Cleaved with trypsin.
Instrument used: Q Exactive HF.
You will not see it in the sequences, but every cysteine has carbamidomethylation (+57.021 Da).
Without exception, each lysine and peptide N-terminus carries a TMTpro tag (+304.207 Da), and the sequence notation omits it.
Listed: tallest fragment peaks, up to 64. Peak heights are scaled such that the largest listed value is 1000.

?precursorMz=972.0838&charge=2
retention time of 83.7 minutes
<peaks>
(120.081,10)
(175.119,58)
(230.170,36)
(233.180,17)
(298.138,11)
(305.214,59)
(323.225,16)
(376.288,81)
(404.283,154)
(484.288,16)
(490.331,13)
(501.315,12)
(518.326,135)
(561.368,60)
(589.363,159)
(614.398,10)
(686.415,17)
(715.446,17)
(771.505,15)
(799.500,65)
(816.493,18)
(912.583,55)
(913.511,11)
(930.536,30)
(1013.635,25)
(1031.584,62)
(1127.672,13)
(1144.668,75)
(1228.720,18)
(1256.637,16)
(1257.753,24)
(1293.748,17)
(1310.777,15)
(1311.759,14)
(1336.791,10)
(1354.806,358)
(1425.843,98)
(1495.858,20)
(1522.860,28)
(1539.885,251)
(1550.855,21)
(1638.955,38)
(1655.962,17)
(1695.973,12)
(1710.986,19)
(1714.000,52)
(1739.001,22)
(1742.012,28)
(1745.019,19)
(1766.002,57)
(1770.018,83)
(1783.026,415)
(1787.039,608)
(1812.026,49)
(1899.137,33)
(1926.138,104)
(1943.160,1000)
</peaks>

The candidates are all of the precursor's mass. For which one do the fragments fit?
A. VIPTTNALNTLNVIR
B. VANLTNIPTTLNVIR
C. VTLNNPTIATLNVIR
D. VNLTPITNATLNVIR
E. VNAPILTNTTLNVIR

E; VNAPILTNTTLNVIR.

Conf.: 99%
Annotated peaks:
175.119: y1
501.315: y4
614.398: y5
715.446: y6
816.493: y7
930.536: y8
1031.584: y9
1144.668: y10
1257.753: y11
1354.806: y12
1425.843: y13
1539.885: y14
404.283: b1
518.326: b2
589.363: b3
686.415: b4
799.500: b5
912.583: b6
1013.635: b7
1127.672: b8
1228.720: b9
1655.962: b13
484.288: y4-17
913.511: y8-17
1336.791: y12-18
1522.860: y14-17
1311.759: b10-18
376.288: a1
490.331: a2
561.368: a3
771.505: a5
1943.160: p
305.214: tag ion